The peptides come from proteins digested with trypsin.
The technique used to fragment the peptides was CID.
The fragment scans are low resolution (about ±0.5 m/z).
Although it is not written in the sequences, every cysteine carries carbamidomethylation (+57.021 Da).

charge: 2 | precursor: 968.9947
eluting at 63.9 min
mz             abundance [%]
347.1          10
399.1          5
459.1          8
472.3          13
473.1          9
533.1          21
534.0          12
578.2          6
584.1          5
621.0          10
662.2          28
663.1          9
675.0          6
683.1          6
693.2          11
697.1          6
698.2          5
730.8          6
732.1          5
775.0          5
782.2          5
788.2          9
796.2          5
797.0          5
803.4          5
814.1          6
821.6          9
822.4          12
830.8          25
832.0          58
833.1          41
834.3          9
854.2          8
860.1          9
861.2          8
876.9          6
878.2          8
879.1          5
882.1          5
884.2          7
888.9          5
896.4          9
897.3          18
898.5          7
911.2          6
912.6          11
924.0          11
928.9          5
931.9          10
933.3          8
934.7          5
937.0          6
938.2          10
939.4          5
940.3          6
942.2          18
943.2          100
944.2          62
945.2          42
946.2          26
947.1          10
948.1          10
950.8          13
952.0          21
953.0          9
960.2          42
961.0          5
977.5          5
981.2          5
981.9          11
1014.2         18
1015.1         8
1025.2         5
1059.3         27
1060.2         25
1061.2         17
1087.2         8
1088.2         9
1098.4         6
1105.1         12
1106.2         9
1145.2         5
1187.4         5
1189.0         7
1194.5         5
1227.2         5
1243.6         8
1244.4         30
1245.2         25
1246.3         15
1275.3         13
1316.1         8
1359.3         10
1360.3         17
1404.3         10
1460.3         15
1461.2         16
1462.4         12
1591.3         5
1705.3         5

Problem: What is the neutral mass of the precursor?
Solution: Neutral mass: 1935.975 Da; formula: (m/z − 1.00728) × 2.

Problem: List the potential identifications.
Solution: LYSITDGQVQGLEGELSK - 99%

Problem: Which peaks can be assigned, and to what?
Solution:
347.1,y3
459.1,b4-H2O or y4-NH3
533.1,y5
578.2,b5
662.2,y6
663.1,y6 isotope
675.0,b6-H2O
693.2,b6
730.8,y14++
732.1,b7-H2O
775.0,y7
814.1,y8-H2O
830.8,y16++
832.0,y8
860.1,b8-H2O
878.2,b8
879.1,b8 isotope
942.2,y9-H2O
943.2,y9-NH3
944.2,y9-NH3 isotope
960.2,y9
1059.3,y10
1087.2,b10-H2O
1088.2,b10-NH3
1105.1,b10
1106.2,b10 isotope
1145.2,b11-NH3
1187.4,y11
1244.4,y12
1245.2,y12 isotope
1275.3,b12
1359.3,y13
1404.3,b13
1460.3,y14
1461.2,b14
1462.4,b14 isotope

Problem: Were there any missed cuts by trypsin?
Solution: The peptide contains none.

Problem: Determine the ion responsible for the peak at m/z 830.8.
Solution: The peak at m/z 830.8 is assigned to y16++, which represents the last 16 residues (SITDGQVQGLEGELSK), charge 2+.

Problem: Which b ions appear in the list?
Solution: b5, b6, b8, b10, b12, b13 and b14.